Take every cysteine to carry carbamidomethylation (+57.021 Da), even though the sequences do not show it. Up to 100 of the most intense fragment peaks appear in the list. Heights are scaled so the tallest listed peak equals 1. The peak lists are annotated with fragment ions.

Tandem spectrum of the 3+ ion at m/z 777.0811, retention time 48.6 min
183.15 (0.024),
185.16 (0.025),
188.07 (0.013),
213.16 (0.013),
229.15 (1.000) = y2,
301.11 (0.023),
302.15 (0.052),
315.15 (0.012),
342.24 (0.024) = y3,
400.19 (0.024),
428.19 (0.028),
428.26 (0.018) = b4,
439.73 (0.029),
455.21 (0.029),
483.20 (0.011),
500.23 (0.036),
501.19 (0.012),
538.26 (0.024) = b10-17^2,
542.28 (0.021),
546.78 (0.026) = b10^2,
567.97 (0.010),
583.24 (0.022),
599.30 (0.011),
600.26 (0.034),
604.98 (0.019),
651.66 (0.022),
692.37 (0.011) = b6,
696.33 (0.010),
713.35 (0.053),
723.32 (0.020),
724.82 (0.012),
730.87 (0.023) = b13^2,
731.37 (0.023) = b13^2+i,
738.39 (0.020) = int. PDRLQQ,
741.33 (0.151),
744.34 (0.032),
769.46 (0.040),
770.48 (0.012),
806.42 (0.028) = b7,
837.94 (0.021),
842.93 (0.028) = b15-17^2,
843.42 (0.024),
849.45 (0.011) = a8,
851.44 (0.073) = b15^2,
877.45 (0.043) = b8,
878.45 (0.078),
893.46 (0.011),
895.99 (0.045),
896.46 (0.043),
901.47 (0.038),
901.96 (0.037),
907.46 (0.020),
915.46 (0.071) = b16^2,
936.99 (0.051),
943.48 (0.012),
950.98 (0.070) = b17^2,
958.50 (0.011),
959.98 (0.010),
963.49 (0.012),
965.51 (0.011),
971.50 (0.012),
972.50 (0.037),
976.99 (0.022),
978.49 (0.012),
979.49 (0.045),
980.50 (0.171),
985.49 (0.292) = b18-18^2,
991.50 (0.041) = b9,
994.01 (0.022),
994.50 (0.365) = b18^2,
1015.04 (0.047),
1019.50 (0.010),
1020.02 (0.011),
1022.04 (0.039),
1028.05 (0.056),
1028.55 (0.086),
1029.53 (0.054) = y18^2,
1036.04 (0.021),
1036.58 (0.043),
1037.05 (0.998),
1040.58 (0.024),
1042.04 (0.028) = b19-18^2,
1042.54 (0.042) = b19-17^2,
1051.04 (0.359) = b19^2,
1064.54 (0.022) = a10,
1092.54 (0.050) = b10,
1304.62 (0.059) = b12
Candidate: GLTRYTNANTPDRLQQASLPL, confident
Chemical formula: C100H165N31O33; Theoretical neutral mass: 2328.2186 Da; Mass error: +1.2 ppm; Cleavages seen: 14 of 20; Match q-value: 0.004; From protein: Chymotrypsinogen A (P00766); Location: 142-162; Organism: Bos taurus; Stretches of unproven order: G1-T3, Y5-T6, P11-D12, L14-Q15, P20-L21

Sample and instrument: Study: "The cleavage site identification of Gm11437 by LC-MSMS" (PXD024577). Sample organism: Mus musculus. The sample: strain: Sf9 cells; material: purified protein from culture medium (gel band); genotype: expression of mouse Gm11437-FLAG-His; extract: in-gel digestion. The sample was digested using chymotrypsin. Measured on Q Exactive.